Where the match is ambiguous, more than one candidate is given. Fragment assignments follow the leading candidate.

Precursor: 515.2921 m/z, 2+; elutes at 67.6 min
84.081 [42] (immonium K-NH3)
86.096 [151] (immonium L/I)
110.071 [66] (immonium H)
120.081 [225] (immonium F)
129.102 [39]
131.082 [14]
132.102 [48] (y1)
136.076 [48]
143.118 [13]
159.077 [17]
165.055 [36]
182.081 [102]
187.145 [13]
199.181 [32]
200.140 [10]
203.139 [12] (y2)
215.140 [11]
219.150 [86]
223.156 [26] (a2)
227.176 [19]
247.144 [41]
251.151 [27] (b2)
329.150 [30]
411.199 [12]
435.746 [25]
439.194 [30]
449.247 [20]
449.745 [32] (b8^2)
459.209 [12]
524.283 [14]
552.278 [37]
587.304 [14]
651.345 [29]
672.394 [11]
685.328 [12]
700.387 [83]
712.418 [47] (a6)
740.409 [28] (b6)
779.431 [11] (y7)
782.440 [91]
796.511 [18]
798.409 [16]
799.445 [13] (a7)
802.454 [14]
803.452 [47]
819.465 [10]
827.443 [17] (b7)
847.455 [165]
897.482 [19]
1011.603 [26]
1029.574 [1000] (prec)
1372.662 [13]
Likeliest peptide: HLKDFVSAL (0.99)
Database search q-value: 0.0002

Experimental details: Source species: Homo sapiens. The peptides were not produced by a protease digestion step. Which instrument? Orbitrap Fusion.